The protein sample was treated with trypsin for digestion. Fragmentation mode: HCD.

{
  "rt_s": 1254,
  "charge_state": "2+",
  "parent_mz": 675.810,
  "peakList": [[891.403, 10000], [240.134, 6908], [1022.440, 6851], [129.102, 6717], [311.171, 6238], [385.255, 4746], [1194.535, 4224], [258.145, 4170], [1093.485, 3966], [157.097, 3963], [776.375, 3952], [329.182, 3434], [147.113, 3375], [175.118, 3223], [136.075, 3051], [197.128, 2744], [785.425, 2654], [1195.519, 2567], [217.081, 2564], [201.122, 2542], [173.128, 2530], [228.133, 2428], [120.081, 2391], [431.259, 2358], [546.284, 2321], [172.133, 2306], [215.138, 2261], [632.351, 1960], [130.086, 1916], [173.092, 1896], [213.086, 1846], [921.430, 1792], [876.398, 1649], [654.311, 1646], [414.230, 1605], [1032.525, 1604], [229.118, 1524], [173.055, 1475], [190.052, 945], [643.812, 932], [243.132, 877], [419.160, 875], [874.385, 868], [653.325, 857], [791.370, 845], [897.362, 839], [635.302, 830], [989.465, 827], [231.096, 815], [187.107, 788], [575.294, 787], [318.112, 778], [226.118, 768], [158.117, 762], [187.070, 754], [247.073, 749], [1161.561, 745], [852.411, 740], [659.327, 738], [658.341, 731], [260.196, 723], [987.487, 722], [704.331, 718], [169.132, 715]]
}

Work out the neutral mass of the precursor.
Mass (neutral) 1349.605 Da, computed as (m/z − 1.00728) × 2.

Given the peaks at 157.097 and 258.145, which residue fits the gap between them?
The residue matching the gap of 101.048 is threonine (T), residue mass 101.048.

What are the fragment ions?
147.113 y1, 431.259 y4, 546.284 y5, 776.375 y7, 891.403 y8, 1022.440 y9, 1093.485 y10, 1194.535 y11, 157.097 b1, 258.145 b2, 329.182 b3, 130.086 y1-NH3, 414.230 y4-NH3, 874.385 y8-NH3, 240.134 b2-H2O, 311.171 b3-H2O, 129.102 a1, 173.092 int(TA), 213.086 int(TE-H2O), 217.081 int(DT), 231.096 int(TE), 247.073 int(MD), 318.112 int(AMD), 419.160 int(TAMD)

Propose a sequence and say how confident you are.
1. [+43.0058]-ITAMDTEDQGVK [firm]

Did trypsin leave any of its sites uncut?
There are none.

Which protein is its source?
Ran-binding protein 3 (RANBP3, Q9H6Z4), residues 475 to 486.

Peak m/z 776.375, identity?
Identity of m/z 776.375: y7 - the last 7 residues (TEDQGVK), charge 1+.